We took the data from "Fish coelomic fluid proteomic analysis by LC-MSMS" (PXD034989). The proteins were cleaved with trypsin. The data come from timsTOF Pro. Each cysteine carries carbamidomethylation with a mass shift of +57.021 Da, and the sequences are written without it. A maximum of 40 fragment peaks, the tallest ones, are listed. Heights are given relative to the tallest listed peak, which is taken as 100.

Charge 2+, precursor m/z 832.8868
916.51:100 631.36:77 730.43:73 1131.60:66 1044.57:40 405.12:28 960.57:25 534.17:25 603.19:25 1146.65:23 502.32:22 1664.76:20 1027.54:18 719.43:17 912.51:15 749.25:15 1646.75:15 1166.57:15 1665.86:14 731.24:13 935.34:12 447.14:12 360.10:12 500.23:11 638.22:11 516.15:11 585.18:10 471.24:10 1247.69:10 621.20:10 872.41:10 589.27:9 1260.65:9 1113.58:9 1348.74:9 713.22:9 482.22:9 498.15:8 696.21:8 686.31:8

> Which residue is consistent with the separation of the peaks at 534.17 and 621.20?
Between the peaks lies a gap of 87.03, matching serine (S), for which the residue mass is 87.03.

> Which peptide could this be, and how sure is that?
SSDDESQWVEELLK [0.99]

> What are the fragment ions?
502.32 y4, 631.36 y5, 730.43 y6, 916.51 y7, 1044.57 y8, 1131.60 y9, 1260.65 y10, 405.12 b4, 534.17 b5, 621.20 b6, 749.25 b7, 935.34 b8, 1027.54 y8-NH3, 516.15 b5-H2O, 603.19 b6-H2O, 731.24 b7-H2O, 1664.76 parent, 360.10 int. DDE, 447.14 int. SDDE, 471.24 int. VEEL
Probable second peptide in the scan: DSITTWQITAISLSK, charge 2, m/z 832.45; its peaks: 719.43 y7, 960.57 y9, 1146.65 y10, 1247.69 y11, 1348.74 y12